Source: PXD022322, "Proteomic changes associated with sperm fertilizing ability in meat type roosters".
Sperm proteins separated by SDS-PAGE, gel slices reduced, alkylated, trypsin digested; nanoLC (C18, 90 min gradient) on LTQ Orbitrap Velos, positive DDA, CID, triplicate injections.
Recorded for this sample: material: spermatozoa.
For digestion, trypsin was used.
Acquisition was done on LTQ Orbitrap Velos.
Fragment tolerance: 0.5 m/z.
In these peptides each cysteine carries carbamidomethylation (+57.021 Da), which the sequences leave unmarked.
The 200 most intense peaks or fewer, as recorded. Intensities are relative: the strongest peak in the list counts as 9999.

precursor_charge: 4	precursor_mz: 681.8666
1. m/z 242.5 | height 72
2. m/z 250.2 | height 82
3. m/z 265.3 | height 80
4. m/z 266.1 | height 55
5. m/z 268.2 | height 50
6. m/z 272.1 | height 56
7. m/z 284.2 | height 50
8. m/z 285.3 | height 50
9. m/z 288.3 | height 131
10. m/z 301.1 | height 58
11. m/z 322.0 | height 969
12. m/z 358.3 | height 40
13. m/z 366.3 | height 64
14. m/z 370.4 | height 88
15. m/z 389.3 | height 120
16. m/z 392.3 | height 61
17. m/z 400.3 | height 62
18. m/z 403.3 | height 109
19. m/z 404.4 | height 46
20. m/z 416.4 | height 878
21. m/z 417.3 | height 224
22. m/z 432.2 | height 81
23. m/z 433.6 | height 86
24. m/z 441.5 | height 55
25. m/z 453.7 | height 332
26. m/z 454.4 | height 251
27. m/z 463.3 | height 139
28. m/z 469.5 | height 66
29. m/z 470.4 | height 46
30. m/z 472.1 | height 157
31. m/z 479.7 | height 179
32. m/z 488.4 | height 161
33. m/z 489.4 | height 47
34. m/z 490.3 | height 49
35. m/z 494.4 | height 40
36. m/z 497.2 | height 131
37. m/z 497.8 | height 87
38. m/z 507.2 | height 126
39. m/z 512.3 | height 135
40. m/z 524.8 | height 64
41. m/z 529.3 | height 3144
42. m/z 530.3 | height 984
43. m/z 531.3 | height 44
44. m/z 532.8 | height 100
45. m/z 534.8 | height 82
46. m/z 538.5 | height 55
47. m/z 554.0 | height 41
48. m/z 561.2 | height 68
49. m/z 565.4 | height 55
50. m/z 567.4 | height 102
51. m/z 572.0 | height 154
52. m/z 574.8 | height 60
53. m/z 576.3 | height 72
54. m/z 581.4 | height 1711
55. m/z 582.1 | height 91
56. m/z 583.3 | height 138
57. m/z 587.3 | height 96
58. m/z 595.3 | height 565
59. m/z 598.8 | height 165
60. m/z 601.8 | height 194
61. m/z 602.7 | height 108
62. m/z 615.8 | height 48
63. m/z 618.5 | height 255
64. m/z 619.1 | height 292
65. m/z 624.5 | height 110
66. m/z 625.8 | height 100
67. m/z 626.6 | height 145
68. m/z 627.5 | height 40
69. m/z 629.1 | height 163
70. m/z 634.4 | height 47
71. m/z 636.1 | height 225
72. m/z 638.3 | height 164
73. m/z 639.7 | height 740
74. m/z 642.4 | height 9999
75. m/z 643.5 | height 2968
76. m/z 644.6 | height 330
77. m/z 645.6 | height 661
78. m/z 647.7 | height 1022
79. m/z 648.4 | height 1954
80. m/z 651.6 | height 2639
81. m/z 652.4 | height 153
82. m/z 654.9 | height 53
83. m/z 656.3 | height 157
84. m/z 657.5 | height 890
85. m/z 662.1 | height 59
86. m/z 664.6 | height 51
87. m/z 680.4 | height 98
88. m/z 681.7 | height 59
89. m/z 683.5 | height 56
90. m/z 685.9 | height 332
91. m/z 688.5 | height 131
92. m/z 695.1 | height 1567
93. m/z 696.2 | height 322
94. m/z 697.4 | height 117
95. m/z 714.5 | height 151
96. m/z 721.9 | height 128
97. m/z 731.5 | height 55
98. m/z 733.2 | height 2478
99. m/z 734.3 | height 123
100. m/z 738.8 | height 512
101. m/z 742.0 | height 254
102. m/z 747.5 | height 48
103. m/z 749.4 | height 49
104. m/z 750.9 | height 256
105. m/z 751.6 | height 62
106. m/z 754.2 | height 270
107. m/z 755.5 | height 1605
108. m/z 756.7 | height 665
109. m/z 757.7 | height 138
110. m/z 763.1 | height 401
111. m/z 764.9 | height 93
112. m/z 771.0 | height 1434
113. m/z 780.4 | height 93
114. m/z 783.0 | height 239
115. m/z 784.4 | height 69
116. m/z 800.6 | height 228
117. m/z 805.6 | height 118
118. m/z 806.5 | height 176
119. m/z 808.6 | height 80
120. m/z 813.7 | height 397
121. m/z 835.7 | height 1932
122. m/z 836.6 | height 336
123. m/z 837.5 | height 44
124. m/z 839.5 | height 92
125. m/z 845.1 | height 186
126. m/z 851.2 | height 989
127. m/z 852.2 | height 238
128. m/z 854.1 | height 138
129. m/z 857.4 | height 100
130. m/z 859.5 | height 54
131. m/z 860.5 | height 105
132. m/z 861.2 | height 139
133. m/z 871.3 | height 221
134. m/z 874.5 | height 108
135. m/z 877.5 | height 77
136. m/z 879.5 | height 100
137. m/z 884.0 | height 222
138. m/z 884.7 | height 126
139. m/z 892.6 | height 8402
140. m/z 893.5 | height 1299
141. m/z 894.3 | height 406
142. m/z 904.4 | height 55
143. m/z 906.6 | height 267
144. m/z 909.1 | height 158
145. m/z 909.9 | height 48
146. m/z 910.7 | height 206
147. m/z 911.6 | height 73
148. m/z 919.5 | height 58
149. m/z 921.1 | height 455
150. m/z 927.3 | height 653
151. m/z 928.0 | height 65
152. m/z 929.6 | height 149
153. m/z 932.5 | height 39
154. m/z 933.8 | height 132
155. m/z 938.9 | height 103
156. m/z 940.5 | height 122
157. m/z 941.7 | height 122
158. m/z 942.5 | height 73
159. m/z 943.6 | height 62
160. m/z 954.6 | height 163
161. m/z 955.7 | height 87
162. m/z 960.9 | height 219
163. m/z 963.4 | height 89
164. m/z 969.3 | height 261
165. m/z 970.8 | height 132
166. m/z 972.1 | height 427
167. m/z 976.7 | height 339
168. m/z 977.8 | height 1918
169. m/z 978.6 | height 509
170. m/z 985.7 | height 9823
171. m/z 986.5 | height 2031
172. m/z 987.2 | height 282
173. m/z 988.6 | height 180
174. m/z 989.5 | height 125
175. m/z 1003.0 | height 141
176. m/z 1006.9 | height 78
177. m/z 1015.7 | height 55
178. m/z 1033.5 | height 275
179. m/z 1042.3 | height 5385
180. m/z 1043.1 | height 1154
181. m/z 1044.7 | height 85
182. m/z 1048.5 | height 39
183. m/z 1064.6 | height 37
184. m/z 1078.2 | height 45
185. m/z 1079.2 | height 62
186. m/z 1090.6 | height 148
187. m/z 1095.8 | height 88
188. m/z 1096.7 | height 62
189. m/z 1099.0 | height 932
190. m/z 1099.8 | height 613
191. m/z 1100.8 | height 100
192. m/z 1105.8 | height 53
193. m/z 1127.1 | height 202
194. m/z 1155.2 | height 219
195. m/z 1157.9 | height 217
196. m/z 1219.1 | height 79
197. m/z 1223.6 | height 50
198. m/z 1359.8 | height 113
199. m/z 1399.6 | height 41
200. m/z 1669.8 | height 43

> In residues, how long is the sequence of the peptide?
22 residues in total.

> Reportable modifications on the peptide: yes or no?
Nope.

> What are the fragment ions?
- 322.0: b6 2+ or y5 2+
- 416.4: y3
- 417.3: y3 isotope
- 529.3: b5 or y4
- 642.4: y5
- 643.5: y5 isotope
- 657.5: b16 3+
- 695.1: y16 3+ or b17 3+
- 733.2: y17 3+ or b18 3+
- 755.5: y6
- 756.7: y6 isotope
- 835.7: b14 2+
- 851.2: b21 3+
- 892.6: b15 2+
- 985.7: b16 2+
- 1042.3: y16 2+ or b17 2+
- 1099.0: y17 2+ or b18 2+
- 1127.1: y18 2+
- 1155.2: b19 2+

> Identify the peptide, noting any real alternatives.
1) AFRPGIYTSTQHFYNWILLQLR (prob. 99%)

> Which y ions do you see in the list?
y3, y5, y6 and y18.